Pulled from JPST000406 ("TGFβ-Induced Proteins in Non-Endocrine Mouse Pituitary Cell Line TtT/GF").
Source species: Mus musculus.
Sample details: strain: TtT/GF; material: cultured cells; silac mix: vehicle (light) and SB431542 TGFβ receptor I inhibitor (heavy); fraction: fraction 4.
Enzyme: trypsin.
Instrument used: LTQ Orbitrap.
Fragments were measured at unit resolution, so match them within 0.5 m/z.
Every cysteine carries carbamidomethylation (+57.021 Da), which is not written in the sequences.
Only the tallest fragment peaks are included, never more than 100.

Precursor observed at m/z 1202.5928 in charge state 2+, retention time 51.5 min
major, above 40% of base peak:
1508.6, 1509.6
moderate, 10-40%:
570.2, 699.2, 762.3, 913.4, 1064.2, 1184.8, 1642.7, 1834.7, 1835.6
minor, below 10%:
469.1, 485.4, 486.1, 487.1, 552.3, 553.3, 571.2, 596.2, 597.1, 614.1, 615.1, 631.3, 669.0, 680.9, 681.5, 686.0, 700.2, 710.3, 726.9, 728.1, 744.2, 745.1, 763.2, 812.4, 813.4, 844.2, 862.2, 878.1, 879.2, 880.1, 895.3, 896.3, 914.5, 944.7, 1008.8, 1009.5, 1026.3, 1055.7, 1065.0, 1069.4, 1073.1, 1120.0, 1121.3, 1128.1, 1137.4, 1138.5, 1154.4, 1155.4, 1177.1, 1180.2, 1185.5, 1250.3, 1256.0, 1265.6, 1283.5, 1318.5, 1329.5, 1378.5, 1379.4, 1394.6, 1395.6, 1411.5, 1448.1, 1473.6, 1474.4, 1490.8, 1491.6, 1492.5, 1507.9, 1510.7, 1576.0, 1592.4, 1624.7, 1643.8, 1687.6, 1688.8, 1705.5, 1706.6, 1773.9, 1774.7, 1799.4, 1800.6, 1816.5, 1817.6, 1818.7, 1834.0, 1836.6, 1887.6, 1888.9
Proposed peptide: MQQENMK(+6)PQEQLTLEPYER(+6), probability 99%
Modified residues: a heavy SILAC label on K7 and a heavy SILAC label on R19 | Formula: C89[13C]12H162N28O35S2 | Precursor mass error: +4.5 ppm | Share of listed intensity explained: 74% | Bonds covered: 12 of 18 | Stretches of unproven order: M1-Q2, Q3-E4, P8-Q9, P16-R19
Assigned peaks:
570.2: y4
571.2: y4+i
614.1: b5-NH3
615.1: b5-NH3+i
699.2: y5
700.2: y5+i
744.2: b6-H2O
745.1: b6-NH3
762.3: b6
763.2: b6+i
812.4: y6
813.4: y6+i
879.2: b7-NH3
880.1: b7-NH3+i
895.3: y7-H2O
913.4: y7
914.5: y7+i
944.7: y15^2
1026.3: y8
1064.2: y17-H2O^2
1073.1: y17^2
1154.4: y9
1155.4: y9+i
1250.3: b10
1283.5: y10
1508.6: y12
1509.6: y12+i
1592.4: b13
1642.7: y13
1643.8: y13+i
1687.6: b14-H2O
1688.8: b14-NH3
1705.5: b14
1706.6: b14+i
1773.9: y14
1774.7: y14+i
1817.6: b15-NH3
1818.7: b15-NH3+i
1834.7: b15
1835.6: b15+i